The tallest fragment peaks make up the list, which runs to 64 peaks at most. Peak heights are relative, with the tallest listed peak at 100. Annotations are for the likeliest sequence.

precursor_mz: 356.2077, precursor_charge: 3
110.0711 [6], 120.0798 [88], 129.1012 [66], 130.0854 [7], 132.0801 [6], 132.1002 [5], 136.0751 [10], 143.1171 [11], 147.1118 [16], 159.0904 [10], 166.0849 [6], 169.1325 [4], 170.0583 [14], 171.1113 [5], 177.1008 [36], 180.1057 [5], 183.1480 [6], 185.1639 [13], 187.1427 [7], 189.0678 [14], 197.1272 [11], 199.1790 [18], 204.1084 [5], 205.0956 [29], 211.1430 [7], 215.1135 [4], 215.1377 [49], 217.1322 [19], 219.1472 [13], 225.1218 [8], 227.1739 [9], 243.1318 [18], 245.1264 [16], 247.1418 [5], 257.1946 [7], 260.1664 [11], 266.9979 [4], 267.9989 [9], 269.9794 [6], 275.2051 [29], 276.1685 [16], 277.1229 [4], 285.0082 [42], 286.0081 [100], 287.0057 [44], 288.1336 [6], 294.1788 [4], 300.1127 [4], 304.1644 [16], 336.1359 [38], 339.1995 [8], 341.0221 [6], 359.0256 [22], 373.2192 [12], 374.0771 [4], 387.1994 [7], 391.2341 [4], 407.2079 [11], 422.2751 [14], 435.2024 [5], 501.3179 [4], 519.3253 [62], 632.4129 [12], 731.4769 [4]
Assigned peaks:
immonium F	120.0798
y1-H2O	129.1012
y1-NH3	130.0854
y1	147.1118
b2	189.0678
y2-H2O	257.1946
y4 2+	260.1664
y2	275.2051
int(GFV)	304.1644
b3	336.1359
int(PFK)	373.2192
a4	407.2079
y3	422.2751
b4	435.2024
y4-H2O	501.3179
y4	519.3253
y5	632.4129
y6	731.4769
Suggested sequence: MGFVIPFKK (confidence 0.99)
Monoisotopic mass: 1065.6045 Da
Precursor error: -3.0 ppm
Bond coverage: 7 of 8
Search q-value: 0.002
Residues whose order the peaks leave open: M1-G2

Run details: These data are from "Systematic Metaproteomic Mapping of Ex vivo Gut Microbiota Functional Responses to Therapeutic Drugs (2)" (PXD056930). Ex vivo fecal microbiota cultured with drugs; proteins trypsin-digested; label-free nanoLC-MS/MS on C18 tip column, 1 h gradient, Orbitrap Exploris 480, DDA top-15 HCD. Conditions of this sample: organism: human gut metagenome; material: feces (ex vivo cultured gut microbiota). The sample was digested using trypsin. How were the spectra acquired? On Orbitrap Exploris 480, using HCD.